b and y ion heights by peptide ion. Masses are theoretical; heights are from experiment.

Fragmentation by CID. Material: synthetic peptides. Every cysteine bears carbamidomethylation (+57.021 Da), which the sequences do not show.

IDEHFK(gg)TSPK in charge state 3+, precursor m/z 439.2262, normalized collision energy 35
(229.118 4) b2
(331.198 1) y3
(411.229 4) y6^2
(432.245 2) y4
(479.759 4) y7^2
(495.220 1) b4
(544.280 16) y8^2
(601.794 100) y9^2
(821.452 1) y6

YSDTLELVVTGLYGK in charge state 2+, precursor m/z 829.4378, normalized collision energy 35
(367.198 13) y3
(418.747 3) y8^2
(467.177 4) b4
(480.282 7) y4
(537.303 41) y5
(539.811 3) y10^2
(580.261 14) b5
(638.351 44) y6
(646.877 10) y12^2
(704.390 3) y13^2
(709.304 13) b6
(737.419 59) y7
(747.906 4) y14^2
(822.388 4) b7
(836.488 31) y8
(921.456 34) b8
(949.572 38) y9
(1020.525 31) b9
(1078.614 62) y10
(1121.573 100) b10
(1178.594 8) b11
(1191.698 14) y11
(1291.678 20) b12
(1292.746 6) y12
(1407.773 4) y13
(1454.741 13) b13
(1494.805 3) y14
(1511.763 7) b14

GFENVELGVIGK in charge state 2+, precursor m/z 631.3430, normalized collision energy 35
(204.134 23) y2
(205.097 8) b2
(317.218 43) y3
(334.140 5) b3
(416.287 15) y4
(448.183 6) b4
(473.308 52) y5
(529.298 22) y10^2
(547.251 50) b5
(586.392 29) y6
(602.832 2) y11^2
(676.294 10) b6
(715.435 100) y7
(789.378 24) b7
(814.503 17) y8
(846.399 9) b8
(928.546 45) y9
(945.468 40) b9
(1057.589 17) y10
(1058.552 58) b10
(1115.573 4) b11

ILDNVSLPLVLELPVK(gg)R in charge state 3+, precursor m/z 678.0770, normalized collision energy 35
(227.175 5) b2
(307.193 4) y4^2
(342.202 4) b3
(363.735 3) y5^2
(417.257 4) y2
(428.256 1) y6^2
(456.245 3) b4
(484.798 4) y7^2
(516.325 3) y3
(534.332 4) y8^2
(555.314 14) b5
(590.874 3) y9^2
(613.378 65) y4
(639.401 23) y10^2
(642.346 5) b6
(695.943 10) y11^2
(726.462 13) y5
(739.459 100) y12^2
(755.430 4) b7
(788.993 9) y13^2
(846.014 9) y14^2
(852.483 1) b8
(855.505 13) y6
(903.528 38) y15^2
(929.556 2) b16^2
(960.070 11) y16^2
(965.567 5) b9
(968.589 7) y7
(1064.635 5) b10
(1067.657 2) y8
(1177.719 1) b11
(1277.794 5) y10
(1306.762 3) b12